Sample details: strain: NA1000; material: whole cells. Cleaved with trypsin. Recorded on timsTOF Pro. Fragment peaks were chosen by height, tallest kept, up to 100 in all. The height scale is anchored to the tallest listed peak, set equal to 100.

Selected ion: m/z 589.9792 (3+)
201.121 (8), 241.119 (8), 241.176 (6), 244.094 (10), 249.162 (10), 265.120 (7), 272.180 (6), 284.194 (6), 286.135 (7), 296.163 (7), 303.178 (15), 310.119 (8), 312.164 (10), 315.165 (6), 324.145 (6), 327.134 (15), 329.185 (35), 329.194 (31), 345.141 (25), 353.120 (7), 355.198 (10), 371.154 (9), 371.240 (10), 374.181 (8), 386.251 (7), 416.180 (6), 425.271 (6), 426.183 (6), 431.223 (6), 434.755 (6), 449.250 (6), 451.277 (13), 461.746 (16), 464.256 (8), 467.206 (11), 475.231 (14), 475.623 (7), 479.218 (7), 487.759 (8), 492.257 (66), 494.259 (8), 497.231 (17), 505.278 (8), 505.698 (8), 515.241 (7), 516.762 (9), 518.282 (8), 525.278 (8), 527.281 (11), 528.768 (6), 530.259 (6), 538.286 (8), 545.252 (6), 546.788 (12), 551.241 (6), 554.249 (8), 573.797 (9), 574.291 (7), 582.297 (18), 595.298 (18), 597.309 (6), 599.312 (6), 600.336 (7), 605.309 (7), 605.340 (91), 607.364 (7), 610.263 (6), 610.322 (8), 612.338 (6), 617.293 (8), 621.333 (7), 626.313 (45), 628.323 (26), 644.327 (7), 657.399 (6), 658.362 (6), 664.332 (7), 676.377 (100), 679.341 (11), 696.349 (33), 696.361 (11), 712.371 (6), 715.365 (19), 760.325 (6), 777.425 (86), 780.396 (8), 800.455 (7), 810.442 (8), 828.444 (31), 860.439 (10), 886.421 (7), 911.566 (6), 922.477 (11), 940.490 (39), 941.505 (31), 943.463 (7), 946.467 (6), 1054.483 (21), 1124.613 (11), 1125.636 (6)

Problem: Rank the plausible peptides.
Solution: TVTAGDVALYTALYGPR - 99%

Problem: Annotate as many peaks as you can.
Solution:
* 201.121 = b2
* 244.094 = int. AGD
* 265.120 = int. YT
* 284.194 = int. VAL
* 303.178 = y5^2
* 312.164 = y3-NH3
* 329.194 = y3
* 345.141 = int. TAGD
* 355.198 = b4-H2O
* 461.746 = y8-H2O^2
* 475.231 = y4-NH3
* 492.257 = y4
* 518.282 = y9-H2O^2
* 527.281 = y9^2
* 545.252 = b6
* 605.340 = y5
* 612.338 = y11^2
* 626.313 = b7-H2O
* 644.327 = b7
* 676.377 = y6
* 715.365 = b8
* 777.425 = y7
* 800.455 = a9
* 810.442 = b9-H2O
* 828.444 = b9
* 922.477 = y8-H2O
* 940.490 = y8
* 1124.613 = y10

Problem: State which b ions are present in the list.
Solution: b2, b6, b7, b8 and b9.

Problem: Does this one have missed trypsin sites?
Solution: Count: 0.

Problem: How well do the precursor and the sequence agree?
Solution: Error in ppm: -2.6 (calculated m/z 589.9807).